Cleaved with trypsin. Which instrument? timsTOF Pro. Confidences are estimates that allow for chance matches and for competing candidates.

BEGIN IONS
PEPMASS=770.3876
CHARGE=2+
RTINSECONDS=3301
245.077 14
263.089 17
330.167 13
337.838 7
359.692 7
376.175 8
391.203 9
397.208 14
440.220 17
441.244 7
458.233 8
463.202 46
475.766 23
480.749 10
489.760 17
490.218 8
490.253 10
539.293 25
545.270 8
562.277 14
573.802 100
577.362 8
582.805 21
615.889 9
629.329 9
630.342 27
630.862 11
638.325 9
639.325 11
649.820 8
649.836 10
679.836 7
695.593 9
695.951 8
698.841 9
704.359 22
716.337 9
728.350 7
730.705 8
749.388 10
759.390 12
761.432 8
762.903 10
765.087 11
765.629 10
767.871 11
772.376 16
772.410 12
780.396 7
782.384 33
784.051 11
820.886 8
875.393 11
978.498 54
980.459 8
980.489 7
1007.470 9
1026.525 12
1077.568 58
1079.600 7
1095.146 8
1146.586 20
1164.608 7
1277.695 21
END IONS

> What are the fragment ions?
y2 263.089, y3 376.175, y4 463.202, y5 562.277, b6 782.384, b7 2+ 440.220, b8 978.498, b8 2+ 489.760, b9 1077.568, b9 2+ 539.293, b10 1164.608, b10 2+ 582.805, b11 1277.695, y2-H2O 245.077, b8-H2O 2+ 480.749, b10-H2O 1146.586, b10-H2O 2+ 573.802, b11-H2O 2+ 630.342, internal SIE 330.167

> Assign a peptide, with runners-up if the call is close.
- SFIRDYPVVSIED, probability 0.99

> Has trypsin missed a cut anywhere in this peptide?
1 missed, following R4.